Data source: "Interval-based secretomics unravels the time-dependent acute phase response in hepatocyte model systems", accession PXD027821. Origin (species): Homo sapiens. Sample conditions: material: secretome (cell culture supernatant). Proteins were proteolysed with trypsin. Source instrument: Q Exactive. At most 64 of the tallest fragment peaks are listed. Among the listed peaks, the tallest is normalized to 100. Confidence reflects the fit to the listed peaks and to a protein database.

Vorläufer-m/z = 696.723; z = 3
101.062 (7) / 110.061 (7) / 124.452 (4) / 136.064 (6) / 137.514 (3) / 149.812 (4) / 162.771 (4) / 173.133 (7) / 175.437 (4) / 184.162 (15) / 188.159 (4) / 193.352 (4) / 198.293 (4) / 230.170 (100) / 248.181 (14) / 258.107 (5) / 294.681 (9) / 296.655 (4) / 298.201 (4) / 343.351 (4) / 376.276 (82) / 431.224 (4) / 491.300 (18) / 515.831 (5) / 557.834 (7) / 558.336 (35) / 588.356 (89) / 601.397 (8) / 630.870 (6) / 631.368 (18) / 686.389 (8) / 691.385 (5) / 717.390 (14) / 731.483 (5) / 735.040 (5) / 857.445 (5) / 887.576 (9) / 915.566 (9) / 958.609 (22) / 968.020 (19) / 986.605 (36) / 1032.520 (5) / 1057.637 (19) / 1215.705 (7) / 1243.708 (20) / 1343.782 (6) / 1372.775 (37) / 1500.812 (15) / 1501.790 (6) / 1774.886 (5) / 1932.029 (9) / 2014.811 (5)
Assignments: {"y1 +K(+229.16)": 376.28, "y2 +D": 491.30, "y3 +P": 588.36, "y3²⁺": 294.68, "y4 +E": 717.39, "b3 +(+229.16)-SK(+229.16)G": 731.48, "b5 +PS": 915.57, "b6 +A": 986.61, "b7 +A": 1057.64, "b8²⁺ +G": 557.83, "b9 +E": 1243.71, "b10²⁺ +Q": 686.39, "b11 +E": 1500.81, "a5": 887.58, "a6": 958.61, "a9": 1215.71, "EQ internal": 258.11, "cleaved tag": 230.17}
First choice: (+229.16)-SK(+229.16)GPSAAGEQEPDK(+229.16)
Confidence: 99%
Modified residues: a TMT 6/10/11-plex tag on the N-terminus, a TMT 6/10/11-plex tag on K2 and a TMT 6/10/11-plex tag on K14 | Molecular formula: C81[13C]12H153N20[15N]3O30 | Monoisotopic mass: 2087.1467 Da | Explained intensity: 63% | Bonds covered: 10 of 13 | Organism: Homo sapiens